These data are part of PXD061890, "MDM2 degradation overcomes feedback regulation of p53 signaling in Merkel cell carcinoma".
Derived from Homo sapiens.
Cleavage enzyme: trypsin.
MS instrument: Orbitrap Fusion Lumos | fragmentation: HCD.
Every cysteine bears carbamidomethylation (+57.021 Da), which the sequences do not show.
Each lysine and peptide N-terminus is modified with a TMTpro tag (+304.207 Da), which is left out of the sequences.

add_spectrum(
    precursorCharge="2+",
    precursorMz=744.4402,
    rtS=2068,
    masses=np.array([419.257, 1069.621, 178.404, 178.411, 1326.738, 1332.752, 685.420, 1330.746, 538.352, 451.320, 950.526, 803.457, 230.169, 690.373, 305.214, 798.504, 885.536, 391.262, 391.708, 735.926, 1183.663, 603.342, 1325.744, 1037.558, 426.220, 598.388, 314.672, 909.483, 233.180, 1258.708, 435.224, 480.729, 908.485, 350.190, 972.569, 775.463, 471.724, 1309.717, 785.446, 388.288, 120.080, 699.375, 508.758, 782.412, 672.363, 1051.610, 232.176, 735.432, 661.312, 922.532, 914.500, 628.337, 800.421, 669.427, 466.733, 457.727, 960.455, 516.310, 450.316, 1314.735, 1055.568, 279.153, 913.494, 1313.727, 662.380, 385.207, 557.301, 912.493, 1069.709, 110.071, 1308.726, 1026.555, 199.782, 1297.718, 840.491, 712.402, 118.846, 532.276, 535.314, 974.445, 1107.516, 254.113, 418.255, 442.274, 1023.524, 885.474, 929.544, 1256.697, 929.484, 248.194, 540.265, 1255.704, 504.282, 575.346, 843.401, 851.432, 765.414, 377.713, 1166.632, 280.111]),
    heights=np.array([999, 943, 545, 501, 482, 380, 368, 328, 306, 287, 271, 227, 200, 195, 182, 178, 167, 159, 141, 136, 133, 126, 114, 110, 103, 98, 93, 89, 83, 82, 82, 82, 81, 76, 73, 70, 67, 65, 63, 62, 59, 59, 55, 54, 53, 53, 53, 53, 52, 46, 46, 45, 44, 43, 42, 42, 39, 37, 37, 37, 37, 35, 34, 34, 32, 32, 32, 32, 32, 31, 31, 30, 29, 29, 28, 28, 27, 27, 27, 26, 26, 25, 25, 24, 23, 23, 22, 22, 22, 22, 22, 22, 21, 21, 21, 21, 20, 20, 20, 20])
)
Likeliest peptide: NPSSLFSK
P(correct): 99%
Mods: only the fixed ones
Calculated monoisotopic mass: 1486.8641 Da
Precursor mass error: +1.2 ppm
Matched intensity: 50%
Bonds covered: 7 of 7
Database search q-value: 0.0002
Taxon: Homo sapiens
Order not shown by the fragments: none
Assigned peaks: 120.080 immonium F, 305.214 cleaved tag, 385.207 int PSSL, 391.262 a1, 419.257 b1, 435.224 int SSLF, 451.320 y1, 516.310 b2, 532.276 int PSSLF, 535.314 y7^2, 538.352 y2, 575.346 a3, 603.342 b3, 662.380 a4, 672.363 b4-H2O, 685.420 y3, 690.373 b4, 735.432 precursor-H2O^2, 735.926 precursor-NH3^2, 775.463 a5, 785.446 b5-H2O, 798.504 y4, 803.457 b5, 885.536 y5, 922.532 a6, 950.526 b6, 972.569 y6, 1037.558 b7, 1051.610 y7-H2O, 1069.621 y7